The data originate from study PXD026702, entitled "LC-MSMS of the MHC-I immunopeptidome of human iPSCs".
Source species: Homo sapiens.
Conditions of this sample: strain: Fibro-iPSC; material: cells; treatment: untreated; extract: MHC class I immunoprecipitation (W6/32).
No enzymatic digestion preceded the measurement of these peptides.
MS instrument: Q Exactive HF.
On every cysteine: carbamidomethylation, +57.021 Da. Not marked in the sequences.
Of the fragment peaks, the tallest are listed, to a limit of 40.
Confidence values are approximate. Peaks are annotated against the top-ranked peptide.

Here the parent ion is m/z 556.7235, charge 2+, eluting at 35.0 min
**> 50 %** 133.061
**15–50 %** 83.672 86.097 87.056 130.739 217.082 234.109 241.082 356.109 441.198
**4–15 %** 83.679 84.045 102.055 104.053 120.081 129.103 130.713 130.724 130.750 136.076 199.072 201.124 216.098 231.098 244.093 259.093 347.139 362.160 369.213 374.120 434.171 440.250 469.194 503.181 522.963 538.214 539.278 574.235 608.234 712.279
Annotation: 133.06 (y1 +N), 234.11 (y2 +T), 259.09 (b2 +EE), 374.12 (b3 +D), 574.24 (b5 +IS), 216.10 (y2-H2O), 217.08 (y2-NH3), 347.14 (y3-H2O), 434.17 (y4-H2O), 608.23 (y6-H2O), 241.08 (b2-H2O), 356.11 (b3-H2O), 469.19 (b4-H2O), 102.06 (a1), 231.10 (a2), 201.12 (internal IS), 84.05 (imm E-H2O), 86.10 (imm L/I), 87.06 (imm N), 104.05 (imm M)
What it could be:
1. EEDISSSMTN, 99%
Molecular formula: C42H69N11O22S
Mass error: -1.3 ppm
Explained intensity: 65%
Protein: Poly(rC)-binding protein 2 (PCBP2, Q15366)
Protein positions: 80-89
Neutral mass: 1111.432 Da
Order taken from the database: I4-S5, S6-M8